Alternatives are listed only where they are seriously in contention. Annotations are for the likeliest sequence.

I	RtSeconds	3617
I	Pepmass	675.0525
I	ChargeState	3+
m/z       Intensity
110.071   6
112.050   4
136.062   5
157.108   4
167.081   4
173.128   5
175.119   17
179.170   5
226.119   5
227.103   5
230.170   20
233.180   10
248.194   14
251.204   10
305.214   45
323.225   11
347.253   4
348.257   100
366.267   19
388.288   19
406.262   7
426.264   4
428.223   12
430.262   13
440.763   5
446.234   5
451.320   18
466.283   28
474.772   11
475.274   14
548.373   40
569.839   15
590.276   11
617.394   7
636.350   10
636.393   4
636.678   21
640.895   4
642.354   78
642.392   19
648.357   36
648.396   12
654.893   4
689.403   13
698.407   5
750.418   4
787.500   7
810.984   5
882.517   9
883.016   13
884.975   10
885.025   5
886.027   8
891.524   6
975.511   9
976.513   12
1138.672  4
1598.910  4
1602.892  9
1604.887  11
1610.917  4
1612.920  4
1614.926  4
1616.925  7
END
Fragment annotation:
451.320 y1
548.373 y2
406.262 b1
1138.672 b5
569.839 b5++
654.893 b7++
617.394 y3-H3PO4
787.500 y5-H3PO4
689.403 b8-H3PO4++
642.392 prec-H3PO4+++
305.214 intact tag
Matches: {"[TMTpro]-TGK[TMTpro]QDGLS[Phospho]PK[TMTpro]": "secure"}
Modifications: a TMTpro tag on the N-terminus, a TMTpro tag on K3, phosphorylation on S8 and a TMTpro tag on K10
Chemical formula: C67[13C]21H151N16[15N]6O28P
Calculated monoisotopic mass: 2022.1332 Da
Mass error: +1.2 ppm
Share of listed intensity explained: 21%
Cleavages seen: 5 of 9
Taxon: Homo sapiens
Precursor neutral mass: 2022.136 Da
Order not shown by the fragments: G2-D5, G6-L7

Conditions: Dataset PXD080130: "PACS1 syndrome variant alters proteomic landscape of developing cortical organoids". Sampled organism(s): Homo sapiens. Sample details: material: cortical organoids. The proteins underwent trypsin digestion. The fragmentation method was HCD, and the measurements were made on Orbitrap Fusion Lumos.